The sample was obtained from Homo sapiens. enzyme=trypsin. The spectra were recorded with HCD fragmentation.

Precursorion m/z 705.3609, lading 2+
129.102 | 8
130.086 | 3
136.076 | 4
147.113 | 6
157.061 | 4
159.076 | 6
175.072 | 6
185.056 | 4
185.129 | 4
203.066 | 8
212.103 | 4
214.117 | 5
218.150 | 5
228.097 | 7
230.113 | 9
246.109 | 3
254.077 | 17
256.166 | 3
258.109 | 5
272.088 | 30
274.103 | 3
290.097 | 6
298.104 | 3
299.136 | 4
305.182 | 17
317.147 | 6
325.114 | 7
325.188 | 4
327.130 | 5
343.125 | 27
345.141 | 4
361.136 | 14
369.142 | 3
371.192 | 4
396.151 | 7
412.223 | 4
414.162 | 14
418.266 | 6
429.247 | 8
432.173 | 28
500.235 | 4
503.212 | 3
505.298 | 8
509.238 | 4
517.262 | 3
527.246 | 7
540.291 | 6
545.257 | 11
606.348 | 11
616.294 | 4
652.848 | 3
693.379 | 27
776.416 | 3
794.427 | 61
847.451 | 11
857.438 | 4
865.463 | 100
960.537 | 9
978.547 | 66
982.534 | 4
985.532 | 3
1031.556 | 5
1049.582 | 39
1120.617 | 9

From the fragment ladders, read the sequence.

Taking the precursor at m/z 705.3609 with its charge of 2+, we get a neutral mass of 1408.707 Da.

y ladder (C-terminus first), start = water + proton (19.018):
y1 147.113: +128.095 = K
y2 218.150: +71.037 = A
y3 305.182: +87.032 = S
y4 418.266: +113.084 = L/I
y5 505.298: +87.032 = S
y6 606.348: +101.050 = T
y7 693.379: +87.031 = S
y8 794.427: +101.048 = T
y9 865.463: +71.036 = A
y10 978.547: +113.084 = L/I
y11 1049.582: +71.035 = A
y12 1120.617: +71.035 = A
Interval from the last y ion to the full peptide (MH+): 289.10 = residues left unassigned

b series, read from the N-terminus, starting from a proton (1.007):
b2 203.066: +202.059 = perhaps A + M, or D + S (order unknown)
b3 290.097: +87.031 = S
b4 361.136: +71.039 = A
b5 432.173: +71.037 = A
b6 545.257: +113.084 = L/I
b7 616.294: +71.037 = A

So far the sequence reads [202.059]SAALATSTSLSAK, with masses in place of the unread parts. Any L could be I.

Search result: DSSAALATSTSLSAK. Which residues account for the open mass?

202.059: DS, 202.059 by calculation
Total: 1408.705 Da calculated, 1408.707 Da from the precursor.

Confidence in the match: very strong
Assigned peaks: 865.46 -> y9, 978.55 -> y10, 794.43 -> y8, 1049.58 -> y11, 272.09 -> b3-18, 432.17 -> b5, 343.13 -> b4-18, 693.38 -> y7, 305.18 -> y3, 361.14 -> b4, 414.16 -> b5-18, 545.26 -> b6, 847.45 -> y9-18, 606.35 -> y6, 1120.62 -> y12, 230.11 -> int(SAA), 960.54 -> y10-18, 129.10 -> y1-18, 505.30 -> y5, 203.07 -> b2, 527.25 -> b6-18, 228.10 -> int(SSA-18), 147.11 -> y1, 418.27 -> y4, 290.10 -> b3, 175.07 -> a2, 317.15 -> int(SSAA), 159.08 -> int(SA), 218.15 -> y2, 616.29 -> b7, 185.06 -> b2-18, 212.10 -> int(SAA-18), 185.13 -> int(AL), 256.17 -> int(AAL), 246.11 -> int(SSA), 776.42 -> y8-18, 517.26 -> a6, 130.09 -> y1-17